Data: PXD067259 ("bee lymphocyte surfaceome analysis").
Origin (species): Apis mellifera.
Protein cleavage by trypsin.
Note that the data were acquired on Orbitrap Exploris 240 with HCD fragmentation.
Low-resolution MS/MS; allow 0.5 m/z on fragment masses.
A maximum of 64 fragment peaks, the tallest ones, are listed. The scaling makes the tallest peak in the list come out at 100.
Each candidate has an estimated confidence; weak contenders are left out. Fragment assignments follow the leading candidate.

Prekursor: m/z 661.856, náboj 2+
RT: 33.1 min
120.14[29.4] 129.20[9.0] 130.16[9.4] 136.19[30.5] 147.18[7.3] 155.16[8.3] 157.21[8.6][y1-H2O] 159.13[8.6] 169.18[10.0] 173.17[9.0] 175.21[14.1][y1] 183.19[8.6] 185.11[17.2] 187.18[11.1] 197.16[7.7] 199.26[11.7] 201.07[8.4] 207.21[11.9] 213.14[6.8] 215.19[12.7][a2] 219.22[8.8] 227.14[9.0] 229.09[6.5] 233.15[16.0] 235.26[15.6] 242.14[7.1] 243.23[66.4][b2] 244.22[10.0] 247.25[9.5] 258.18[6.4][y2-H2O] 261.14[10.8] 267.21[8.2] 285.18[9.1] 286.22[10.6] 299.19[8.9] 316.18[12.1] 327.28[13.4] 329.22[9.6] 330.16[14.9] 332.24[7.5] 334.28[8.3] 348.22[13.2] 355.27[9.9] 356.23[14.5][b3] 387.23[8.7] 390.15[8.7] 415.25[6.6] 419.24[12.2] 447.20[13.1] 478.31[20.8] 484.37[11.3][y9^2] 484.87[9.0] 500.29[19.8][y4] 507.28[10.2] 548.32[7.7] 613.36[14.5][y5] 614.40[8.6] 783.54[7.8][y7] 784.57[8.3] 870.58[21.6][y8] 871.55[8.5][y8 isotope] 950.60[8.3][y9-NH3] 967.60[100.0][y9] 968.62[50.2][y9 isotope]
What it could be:
#1 [Acetyl]-AELPSGLISHTR (confidence 99%)
Calculated mass: 1321.6990 Da | Intensity explained: 40% | Bond coverage: 7 of 11 | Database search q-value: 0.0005 | Source protein: NADH dehydrogenase [ubiquinone] 1 beta subcomplex subunit 9 (409586, A0A7M7R5Y7) | Neutral mass: 1321.697 Da | Residues the ladder does not order: A1-E2, G6-L7, S9-T11